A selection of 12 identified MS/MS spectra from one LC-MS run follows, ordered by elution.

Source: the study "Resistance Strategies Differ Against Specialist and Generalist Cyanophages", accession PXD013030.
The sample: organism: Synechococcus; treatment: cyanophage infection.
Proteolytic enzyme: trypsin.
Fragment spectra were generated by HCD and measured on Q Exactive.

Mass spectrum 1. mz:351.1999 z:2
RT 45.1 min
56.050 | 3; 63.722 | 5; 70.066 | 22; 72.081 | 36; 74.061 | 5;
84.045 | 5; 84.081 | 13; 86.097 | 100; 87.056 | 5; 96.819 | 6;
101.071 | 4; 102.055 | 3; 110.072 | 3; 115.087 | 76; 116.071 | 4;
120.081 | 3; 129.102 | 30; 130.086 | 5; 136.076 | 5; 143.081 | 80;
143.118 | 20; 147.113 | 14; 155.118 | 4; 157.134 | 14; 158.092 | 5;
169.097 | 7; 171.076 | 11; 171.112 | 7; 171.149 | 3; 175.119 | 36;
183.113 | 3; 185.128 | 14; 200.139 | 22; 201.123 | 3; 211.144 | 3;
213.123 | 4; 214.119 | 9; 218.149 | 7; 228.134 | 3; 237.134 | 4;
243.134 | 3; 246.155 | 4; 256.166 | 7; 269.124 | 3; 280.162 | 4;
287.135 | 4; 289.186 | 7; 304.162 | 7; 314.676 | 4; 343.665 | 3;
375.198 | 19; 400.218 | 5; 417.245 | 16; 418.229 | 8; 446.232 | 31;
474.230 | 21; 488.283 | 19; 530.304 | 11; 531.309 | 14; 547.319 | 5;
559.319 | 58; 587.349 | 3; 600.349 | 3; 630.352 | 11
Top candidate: AAAALER
Posterior probability: 0.90
Competing matches: AALAAER 0.10
Cleavages seen: 6 of 6
Peak annotations, assuming the first: y1 = 175.119 | y2 = 304.162 | y3 = 417.245 | y4 = 488.283 | y5 = 559.319 | y5(2+) = 280.162 | y6 = 630.352 | b2 = 143.081 | b3 = 214.119 | y1-NH3 = 158.092 | y2-NH3 = 287.135 | y3-NH3 = 400.218 | a2 = 115.087 | int. AL-CO = 157.134 | int. AL = 185.128 | int. LE = 243.134 | int. AAL = 256.166 | imm. E-H2O = 84.045 | imm. L/I = 86.097 | imm. E = 102.055

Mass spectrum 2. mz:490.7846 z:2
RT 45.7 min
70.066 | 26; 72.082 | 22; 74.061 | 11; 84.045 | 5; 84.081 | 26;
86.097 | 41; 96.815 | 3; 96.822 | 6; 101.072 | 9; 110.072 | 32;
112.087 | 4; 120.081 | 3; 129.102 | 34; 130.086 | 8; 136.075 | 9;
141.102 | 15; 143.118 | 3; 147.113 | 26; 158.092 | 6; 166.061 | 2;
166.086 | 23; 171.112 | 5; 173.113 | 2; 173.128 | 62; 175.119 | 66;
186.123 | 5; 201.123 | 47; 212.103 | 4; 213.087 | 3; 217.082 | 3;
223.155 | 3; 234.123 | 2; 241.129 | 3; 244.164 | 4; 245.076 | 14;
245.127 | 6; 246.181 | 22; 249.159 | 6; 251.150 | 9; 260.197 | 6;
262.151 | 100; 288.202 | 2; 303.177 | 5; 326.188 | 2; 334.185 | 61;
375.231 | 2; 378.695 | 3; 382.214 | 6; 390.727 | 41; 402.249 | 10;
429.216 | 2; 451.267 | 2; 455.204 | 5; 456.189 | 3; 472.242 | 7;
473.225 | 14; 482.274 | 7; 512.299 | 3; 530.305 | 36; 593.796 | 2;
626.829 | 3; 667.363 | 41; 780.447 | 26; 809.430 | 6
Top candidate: TVIHQVQR
Posterior probability: 0.99
Cleavages seen: 6 of 7
Peak annotations: y1 = 175.119 | y2 = 303.177 | y3 = 402.249 | y4 = 530.305 | y5 = 667.363 | y5(2+) = 334.185 | y6 = 780.447 | y6(2+) = 390.727 | b2 = 201.123 | b4 = 451.267 | y1-NH3 = 158.092 | y6-NH3(2+) = 382.214 | a1 = 74.061 | a2 = 173.128 | precursor-NH3(2+) = 482.274 | int. IH-CO = 223.155 | int. IH = 251.150 | imm. V = 72.082 | imm. Q-NH3 = 84.045 | imm. L/I = 86.097 | imm. Q = 101.072 | imm. H = 110.072 | imm. R-NH3 = 112.087

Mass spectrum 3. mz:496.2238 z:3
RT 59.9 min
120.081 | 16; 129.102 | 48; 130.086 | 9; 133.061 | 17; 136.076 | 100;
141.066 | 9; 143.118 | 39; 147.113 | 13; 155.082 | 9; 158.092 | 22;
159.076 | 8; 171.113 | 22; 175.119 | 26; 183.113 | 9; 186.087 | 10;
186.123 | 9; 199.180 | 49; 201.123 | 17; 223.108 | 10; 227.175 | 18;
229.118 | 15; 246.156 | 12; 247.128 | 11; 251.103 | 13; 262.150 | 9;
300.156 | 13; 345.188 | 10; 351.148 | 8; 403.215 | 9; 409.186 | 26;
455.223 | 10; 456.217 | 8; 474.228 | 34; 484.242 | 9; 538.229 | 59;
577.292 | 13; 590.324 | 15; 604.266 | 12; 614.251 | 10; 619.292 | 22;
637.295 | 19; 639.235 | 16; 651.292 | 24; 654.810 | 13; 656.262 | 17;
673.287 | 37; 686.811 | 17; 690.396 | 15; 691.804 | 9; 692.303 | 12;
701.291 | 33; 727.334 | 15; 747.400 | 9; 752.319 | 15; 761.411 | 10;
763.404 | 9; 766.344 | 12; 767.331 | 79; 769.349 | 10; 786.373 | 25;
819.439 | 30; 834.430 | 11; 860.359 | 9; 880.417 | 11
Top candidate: NADRTDLYEM(+15.99)SR
Posterior probability: 0.99
Cleavages seen: 8 of 11
Peak annotations: y1 = 175.119 | y2 = 262.150 | y3 = 409.186 | y4 = 538.229 | y5 = 701.291 | y5(2+) = 351.148 | y10(2+) = 651.292 | y11(2+) = 686.811 | b2 = 186.087 | b6 = 673.287 | b7 = 786.373 | y3-CH4SO = 345.188 | y4-CH4SO = 474.228 | y5-CH4SO = 637.295 | y10-CH4SO(2+) = 619.292 | y11-CH4SO(2+) = 654.810 | b6-NH3 = 656.262 | b7-NH3 = 769.349 | a2 = 158.092 | imm. Y = 136.076

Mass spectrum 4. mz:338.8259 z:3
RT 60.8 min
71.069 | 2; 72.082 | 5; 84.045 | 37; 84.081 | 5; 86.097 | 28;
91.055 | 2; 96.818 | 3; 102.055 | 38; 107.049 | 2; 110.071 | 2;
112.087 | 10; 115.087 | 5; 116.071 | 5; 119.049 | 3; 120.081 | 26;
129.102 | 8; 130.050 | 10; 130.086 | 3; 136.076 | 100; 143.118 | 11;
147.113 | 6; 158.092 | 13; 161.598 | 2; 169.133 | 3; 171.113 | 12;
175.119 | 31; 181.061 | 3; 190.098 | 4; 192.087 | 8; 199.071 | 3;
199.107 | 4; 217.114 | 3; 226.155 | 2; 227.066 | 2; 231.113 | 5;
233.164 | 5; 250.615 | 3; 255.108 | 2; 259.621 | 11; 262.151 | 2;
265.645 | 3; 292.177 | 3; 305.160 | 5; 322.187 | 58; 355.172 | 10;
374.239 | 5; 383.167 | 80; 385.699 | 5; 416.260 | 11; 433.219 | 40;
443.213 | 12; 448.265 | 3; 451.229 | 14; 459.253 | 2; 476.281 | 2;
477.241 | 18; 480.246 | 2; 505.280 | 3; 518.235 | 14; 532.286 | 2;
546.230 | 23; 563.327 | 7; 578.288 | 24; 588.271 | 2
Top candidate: EDRYEFR
Posterior probability: 0.99
Cleavages seen: 5 of 6
Peak annotations: y1 = 175.119 | y2 = 322.187 | y2(2+) = 161.598 | y3 = 451.229 | y5(2+) = 385.699 | y6(2+) = 443.213 | y1-NH3 = 158.092 | y2-NH3 = 305.160 | y3-H2O = 433.219 | y3-H2O(2+) = 217.114 | b2-H2O = 227.066 | b3-H2O = 383.167 | b3-H2O(2+) = 192.087 | b4-H2O = 546.230 | a1 = 102.055 | imm. E-H2O = 84.045 | imm. R-NH3 = 112.087 | imm. F = 120.081 | imm. Y = 136.076

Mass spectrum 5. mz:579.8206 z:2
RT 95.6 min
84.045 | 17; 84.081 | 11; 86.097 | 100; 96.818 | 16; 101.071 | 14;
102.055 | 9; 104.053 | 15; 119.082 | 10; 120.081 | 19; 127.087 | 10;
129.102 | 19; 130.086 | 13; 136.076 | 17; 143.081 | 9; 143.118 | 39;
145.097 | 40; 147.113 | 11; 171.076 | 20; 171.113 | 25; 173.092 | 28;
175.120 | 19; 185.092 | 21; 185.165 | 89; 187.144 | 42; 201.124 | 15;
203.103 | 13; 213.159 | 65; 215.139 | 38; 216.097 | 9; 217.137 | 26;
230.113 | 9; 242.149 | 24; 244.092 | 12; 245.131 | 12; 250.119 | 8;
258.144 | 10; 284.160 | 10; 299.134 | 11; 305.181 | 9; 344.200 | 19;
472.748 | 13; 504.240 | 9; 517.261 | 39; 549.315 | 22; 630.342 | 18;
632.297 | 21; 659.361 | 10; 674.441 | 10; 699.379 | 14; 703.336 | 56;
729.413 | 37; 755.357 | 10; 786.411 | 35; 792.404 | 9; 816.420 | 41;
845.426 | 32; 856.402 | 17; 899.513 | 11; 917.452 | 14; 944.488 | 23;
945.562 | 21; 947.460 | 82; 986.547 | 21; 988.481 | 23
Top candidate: TLVGEYAIHR
Posterior probability: 0.85
Competing matches: anything else 0.15
Cleavages seen: 4 of 9
Peak annotations: y1 = 175.120 | y5 = 659.361 | y7 = 845.426 | y8 = 944.488 | y8(2+) = 472.748 | b2 = 215.139 | a2 = 187.144 | imm. E-H2O = 84.045 | imm. L/I = 86.097 | imm. E = 102.055 | imm. Y = 136.076
Likely co-fragmented peptide: VIMLAQEEAR (2+, m/z 580.31): b2 = 213.159 | b3 = 344.200 | y4 = 504.240 | y5 = 632.297 | y6 = 703.336 | y7 = 816.420 | y8 = 947.460

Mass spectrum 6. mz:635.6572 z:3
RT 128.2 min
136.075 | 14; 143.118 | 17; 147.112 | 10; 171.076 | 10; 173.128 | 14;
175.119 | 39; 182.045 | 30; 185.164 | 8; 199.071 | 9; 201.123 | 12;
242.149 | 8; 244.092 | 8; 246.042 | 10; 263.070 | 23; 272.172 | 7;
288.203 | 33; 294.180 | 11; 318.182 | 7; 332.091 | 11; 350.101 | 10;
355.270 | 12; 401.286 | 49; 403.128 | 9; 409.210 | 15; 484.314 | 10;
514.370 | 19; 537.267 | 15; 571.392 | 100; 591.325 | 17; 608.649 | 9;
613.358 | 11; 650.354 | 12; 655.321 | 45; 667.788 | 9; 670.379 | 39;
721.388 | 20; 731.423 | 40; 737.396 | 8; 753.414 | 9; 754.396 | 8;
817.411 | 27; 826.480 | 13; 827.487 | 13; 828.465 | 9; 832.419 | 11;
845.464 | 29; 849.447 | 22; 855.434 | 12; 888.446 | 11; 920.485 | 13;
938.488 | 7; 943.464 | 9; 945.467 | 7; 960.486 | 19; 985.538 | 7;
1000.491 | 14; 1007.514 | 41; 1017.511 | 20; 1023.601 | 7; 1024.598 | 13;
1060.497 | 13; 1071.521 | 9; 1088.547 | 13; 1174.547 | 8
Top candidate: KLLEEGM(+15.99)AGDNC(+57.02)GLLLR
Posterior probability: 0.99
Cleavages seen: 14 of 16
Peak annotations: y1 = 175.119 | y2 = 288.203 | y3 = 401.286 | y4 = 514.370 | y5 = 571.392 | y6 = 731.423 | y7 = 845.464 | y8 = 960.486 | y9 = 1017.511 | y10 = 1088.547 | b3 = 355.270 | b4 = 484.314 | b5 = 613.358 | b6 = 670.379 | b7 = 817.411 | b7(2+) = 409.210 | b8 = 888.446 | b9 = 945.467 | b10 = 1060.497 | b11 = 1174.547 | b12(2+) = 667.788 | y8-NH3 = 943.464 | y9-NH3 = 1000.491 | y10-NH3 = 1071.521 | b7-CH4SO = 753.414 | int. AGD = 244.092

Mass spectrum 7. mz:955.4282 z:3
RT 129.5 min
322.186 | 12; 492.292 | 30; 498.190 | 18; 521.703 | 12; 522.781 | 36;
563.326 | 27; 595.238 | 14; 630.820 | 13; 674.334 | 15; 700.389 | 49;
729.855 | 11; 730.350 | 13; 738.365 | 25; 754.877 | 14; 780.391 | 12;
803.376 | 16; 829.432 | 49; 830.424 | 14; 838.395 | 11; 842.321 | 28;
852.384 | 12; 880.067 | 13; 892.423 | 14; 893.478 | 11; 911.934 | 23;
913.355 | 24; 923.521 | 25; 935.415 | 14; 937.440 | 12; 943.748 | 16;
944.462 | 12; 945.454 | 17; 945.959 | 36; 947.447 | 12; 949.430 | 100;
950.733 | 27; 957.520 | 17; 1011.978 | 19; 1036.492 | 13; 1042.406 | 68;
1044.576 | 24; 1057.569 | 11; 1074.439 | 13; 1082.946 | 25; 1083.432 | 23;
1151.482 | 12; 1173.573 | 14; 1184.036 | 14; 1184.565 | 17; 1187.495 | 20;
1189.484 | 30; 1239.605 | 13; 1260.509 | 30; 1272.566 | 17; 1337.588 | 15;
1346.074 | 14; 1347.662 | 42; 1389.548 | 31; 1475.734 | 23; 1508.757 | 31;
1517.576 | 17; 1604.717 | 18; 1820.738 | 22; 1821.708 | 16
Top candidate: (-17.03)-QDRDSGAEAEFAEQSSESKEHAGLFR
Posterior probability: 0.99
Cleavages seen: 17 of 25
Peak annotations: y2 = 322.186 | y4 = 492.292 | y5 = 563.326 | y6 = 700.389 | y7 = 829.432 | y8 = 957.520 | y9 = 1044.576 | y9(2+) = 522.781 | y11(2+) = 630.820 | y12 = 1347.662 | y12(2+) = 674.334 | y13 = 1475.734 | y13(2+) = 738.365 | y15(2+) = 838.395 | y16(2+) = 911.934 | y18(2+) = 1011.978 | y22(2+) = 1184.036 | y24(3+) = 880.067 | b4 = 498.190 | b8 = 842.321 | b9 = 913.355 | b10 = 1042.406 | b10(2+) = 521.703 | b11 = 1189.484 | b11(2+) = 595.238 | b12 = 1260.509 | b13 = 1389.548 | b17 = 1820.738 | b20(2+) = 1082.946 | b21(2+) = 1151.482 | y13-NH3(2+) = 729.855 | b20-NH3(2+) = 1074.439 | precursor-H2O(3+) = 949.430 | y13-NH3(2+) isotope = 730.350

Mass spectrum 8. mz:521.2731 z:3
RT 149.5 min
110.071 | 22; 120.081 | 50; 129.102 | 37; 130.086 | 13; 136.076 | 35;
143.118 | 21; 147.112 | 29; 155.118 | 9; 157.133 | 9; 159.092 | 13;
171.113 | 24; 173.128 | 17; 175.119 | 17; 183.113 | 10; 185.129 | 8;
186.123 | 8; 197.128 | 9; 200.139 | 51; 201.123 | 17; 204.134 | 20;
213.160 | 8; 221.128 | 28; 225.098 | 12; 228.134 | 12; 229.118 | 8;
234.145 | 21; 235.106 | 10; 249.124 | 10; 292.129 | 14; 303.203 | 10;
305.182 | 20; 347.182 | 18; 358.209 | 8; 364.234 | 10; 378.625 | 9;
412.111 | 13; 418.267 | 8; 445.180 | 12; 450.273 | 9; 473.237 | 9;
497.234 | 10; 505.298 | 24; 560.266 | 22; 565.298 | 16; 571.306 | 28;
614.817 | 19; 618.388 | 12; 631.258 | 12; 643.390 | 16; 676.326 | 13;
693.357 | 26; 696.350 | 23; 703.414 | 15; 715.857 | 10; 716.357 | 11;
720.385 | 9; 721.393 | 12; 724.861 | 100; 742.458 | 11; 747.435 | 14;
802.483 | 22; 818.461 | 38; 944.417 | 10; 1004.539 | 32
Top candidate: LGYSHWAELSLASK
Posterior probability: 0.99
Cleavages seen: 12 of 13
Peak annotations: y1 = 147.112 | y2 = 234.145 | y3 = 305.182 | y4 = 418.267 | y5 = 505.298 | y6 = 618.388 | y8 = 818.461 | y9 = 1004.539 | y10(2+) = 571.306 | y11(2+) = 614.817 | y12(2+) = 696.350 | y13(2+) = 724.861 | b2 = 171.113 | b8 = 944.417 | y1-H2O = 129.102 | y1-NH3 = 130.086 | y4-NH3(2+) = 201.123 | y13-H2O(2+) = 715.857 | a2 = 143.118 | int. LA-CO = 157.133 | int. LA = 185.129 | int. SH = 225.098 | int. GYSH = 445.180 | imm. H = 110.071 | imm. Y = 136.076 | imm. W = 159.092 | y13-H2O(2+) isotope = 716.357

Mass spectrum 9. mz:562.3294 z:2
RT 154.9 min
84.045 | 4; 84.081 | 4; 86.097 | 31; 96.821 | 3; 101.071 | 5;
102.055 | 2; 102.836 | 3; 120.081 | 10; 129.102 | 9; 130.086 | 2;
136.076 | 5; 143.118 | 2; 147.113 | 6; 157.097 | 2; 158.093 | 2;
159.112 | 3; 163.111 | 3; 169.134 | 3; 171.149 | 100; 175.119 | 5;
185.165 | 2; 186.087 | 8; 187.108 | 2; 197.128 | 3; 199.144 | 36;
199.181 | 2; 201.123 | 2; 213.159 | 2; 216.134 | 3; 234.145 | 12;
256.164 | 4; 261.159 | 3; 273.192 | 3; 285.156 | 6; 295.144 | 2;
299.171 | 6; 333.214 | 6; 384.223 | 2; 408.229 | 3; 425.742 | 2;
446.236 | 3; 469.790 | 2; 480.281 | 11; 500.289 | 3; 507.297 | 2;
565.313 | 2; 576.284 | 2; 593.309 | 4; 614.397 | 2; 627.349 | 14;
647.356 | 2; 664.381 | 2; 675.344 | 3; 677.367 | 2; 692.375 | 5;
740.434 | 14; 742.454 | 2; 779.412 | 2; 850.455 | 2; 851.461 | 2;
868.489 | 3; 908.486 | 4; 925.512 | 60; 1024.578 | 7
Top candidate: VVGQLFFVSK
Posterior probability: 0.99
Cleavages seen: 9 of 9
Peak annotations: y1 = 147.113 | y2 = 234.145 | y3 = 333.214 | y4 = 480.281 | y5 = 627.349 | y6 = 740.434 | y7 = 868.489 | y8 = 925.512 | y9 = 1024.578 | b2 = 199.144 | b3 = 256.164 | b4 = 384.223 | y1-H2O = 129.102 | y1-NH3 = 130.086 | y2-H2O = 216.134 | y7-NH3 = 851.461 | y7-H2O(2+) = 425.742 | y8-NH3 = 908.486 | a2 = 171.149 | int. VG = 157.097 | int. GQ-CO = 158.093 | int. VS-CO = 159.112 | int. GQ = 186.087 | int. VS = 187.108 | int. LF = 261.159 | int. VGQ = 285.156 | int. FF = 295.144 | int. GQL = 299.171 | int. LFF = 408.229 | int. GQLF = 446.236 | int. LFFV = 507.297 | imm. Q-NH3 = 84.045 | imm. K-NH3 = 84.081 | imm. L/I = 86.097 | imm. Q = 101.071 | imm. F = 120.081

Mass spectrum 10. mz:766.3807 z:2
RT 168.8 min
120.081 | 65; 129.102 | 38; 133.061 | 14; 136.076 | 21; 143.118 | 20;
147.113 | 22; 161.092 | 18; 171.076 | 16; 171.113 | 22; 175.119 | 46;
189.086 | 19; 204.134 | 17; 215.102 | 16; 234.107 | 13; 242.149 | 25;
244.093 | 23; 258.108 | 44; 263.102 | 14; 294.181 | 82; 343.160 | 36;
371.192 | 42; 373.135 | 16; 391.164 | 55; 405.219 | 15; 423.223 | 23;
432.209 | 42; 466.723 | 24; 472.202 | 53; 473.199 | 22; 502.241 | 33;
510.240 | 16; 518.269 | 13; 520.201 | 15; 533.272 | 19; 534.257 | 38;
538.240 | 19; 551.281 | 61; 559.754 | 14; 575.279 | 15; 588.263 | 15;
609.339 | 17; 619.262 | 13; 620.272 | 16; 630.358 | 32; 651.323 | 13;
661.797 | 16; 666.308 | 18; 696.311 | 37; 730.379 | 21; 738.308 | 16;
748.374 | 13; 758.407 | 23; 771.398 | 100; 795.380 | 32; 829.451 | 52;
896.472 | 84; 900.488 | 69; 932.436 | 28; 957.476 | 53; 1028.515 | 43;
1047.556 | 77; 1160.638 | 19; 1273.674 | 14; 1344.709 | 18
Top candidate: FDQLAWPEIQER
Posterior probability: 0.99
Cleavages seen: 6 of 11
Peak annotations: y1 = 175.119 | y6 = 771.398 | y7 = 957.476 | y8 = 1028.515 | b2 = 263.102 | b3 = 391.164 | b5 = 575.279 | imm. F = 120.081
Likely co-fragmented peptide: IGAELFAAQGLAVDR (2+, m/z 765.92): b2 = 171.113 | b3 = 242.149 | b4 = 371.192 | y6 = 630.358 | y8 = 829.451 | y9 = 900.488 | y10 = 1047.556 | y11 = 1160.638

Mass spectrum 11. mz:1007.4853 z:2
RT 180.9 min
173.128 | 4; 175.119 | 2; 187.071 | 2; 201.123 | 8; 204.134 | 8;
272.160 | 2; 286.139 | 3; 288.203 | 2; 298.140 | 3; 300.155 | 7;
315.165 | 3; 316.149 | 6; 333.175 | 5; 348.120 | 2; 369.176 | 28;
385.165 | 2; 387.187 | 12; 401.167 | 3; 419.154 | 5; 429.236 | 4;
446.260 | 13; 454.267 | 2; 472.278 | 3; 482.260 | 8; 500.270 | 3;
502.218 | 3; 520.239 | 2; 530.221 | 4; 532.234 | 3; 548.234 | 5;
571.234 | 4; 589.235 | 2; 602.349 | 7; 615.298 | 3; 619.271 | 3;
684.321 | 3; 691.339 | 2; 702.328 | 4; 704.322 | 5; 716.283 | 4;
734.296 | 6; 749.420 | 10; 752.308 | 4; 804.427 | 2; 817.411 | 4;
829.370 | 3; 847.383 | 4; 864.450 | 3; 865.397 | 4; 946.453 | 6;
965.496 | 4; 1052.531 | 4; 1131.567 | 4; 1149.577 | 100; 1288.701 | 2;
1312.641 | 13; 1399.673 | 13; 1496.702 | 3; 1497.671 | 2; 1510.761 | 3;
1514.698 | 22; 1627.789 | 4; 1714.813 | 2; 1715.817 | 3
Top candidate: ADISIDSYPSTDFGVLEGK
Posterior probability: 0.99
Cleavages seen: 15 of 18
Peak annotations: y2 = 204.134 | y3 = 333.175 | y4 = 446.260 | y6 = 602.349 | y7 = 749.420 | y8 = 864.450 | y9 = 965.496 | y10 = 1052.531 | y11 = 1149.577 | y12 = 1312.641 | y13 = 1399.673 | y14 = 1514.698 | y15 = 1627.789 | y16 = 1714.813 | b2 = 187.071 | b3 = 300.155 | b4 = 387.187 | b5 = 500.270 | b6 = 615.298 | b7 = 702.328 | b8 = 865.397 | y3-H2O = 315.165 | y3-NH3 = 316.149 | y4-NH3 = 429.236 | y11-H2O = 1131.567 | y13-H2O(2+) = 691.339 | y14-NH3 = 1497.671 | b4-H2O = 369.176 | b5-H2O = 482.260 | b7-H2O = 684.321 | b8-H2O = 847.383 | a3 = 272.160 | a5 = 472.278 | int. IS-CO = 173.128 | int. IS = 201.123 | int. PST = 286.139 | int. PSTD = 401.167 | int. PSTDF = 548.234 | y16 isotope = 1715.817

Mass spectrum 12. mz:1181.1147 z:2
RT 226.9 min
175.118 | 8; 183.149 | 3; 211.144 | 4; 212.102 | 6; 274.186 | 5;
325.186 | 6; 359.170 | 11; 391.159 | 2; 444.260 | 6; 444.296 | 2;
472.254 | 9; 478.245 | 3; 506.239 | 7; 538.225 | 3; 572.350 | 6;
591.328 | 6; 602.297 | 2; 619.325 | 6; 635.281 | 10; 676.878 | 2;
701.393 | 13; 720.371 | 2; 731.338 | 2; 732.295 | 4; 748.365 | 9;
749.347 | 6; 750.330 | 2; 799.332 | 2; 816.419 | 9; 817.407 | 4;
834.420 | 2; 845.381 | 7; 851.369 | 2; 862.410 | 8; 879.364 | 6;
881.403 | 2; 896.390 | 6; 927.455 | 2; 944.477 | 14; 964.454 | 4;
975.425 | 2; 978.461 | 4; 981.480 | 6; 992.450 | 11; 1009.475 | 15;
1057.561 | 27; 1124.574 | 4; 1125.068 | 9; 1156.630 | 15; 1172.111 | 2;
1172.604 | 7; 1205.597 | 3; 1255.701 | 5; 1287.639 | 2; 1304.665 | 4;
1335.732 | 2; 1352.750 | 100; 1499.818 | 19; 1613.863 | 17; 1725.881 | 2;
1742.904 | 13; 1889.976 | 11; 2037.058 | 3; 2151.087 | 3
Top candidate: LPNFFENFPVVLQDEQGIVR
Posterior probability: 0.99
Cleavages seen: 18 of 19
Peak annotations: y1 = 175.118 | y2 = 274.186 | y4 = 444.296 | y5 = 572.350 | y6 = 701.393 | y7 = 816.419 | y8 = 944.477 | y9 = 1057.561 | y10 = 1156.630 | y11 = 1255.701 | y12 = 1352.750 | y12(2+) = 676.878 | y13 = 1499.818 | y14 = 1613.863 | y15 = 1742.904 | y16 = 1889.976 | y18 = 2151.087 | y19(2+) = 1124.574 | b2 = 211.144 | b3 = 325.186 | b4 = 472.254 | b5 = 619.325 | b6 = 748.365 | b7 = 862.410 | b8 = 1009.475 | b10 = 1205.597 | b11 = 1304.665 | y8-NH3 = 927.455 | y12-NH3 = 1335.732 | y15-NH3 = 1725.881 | b5-NH3 = 602.297 | b6-NH3 = 731.338 | b7-NH3 = 845.381 | b8-NH3 = 992.450 | b11-NH3 = 1287.639 | a2 = 183.149 | a4 = 444.260 | a5 = 591.328 | a6 = 720.371 | a8 = 981.480 | precursor-H2O(2+) = 1172.111 | precursor-NH3(2+) = 1172.604 | int. PN = 212.102 | int. PNF = 359.170 | int. FEN = 391.159 | int. PNFF = 506.239 | int. NFFE = 538.225 | int. PNFFE = 635.281 | y19(2+) isotope = 1125.068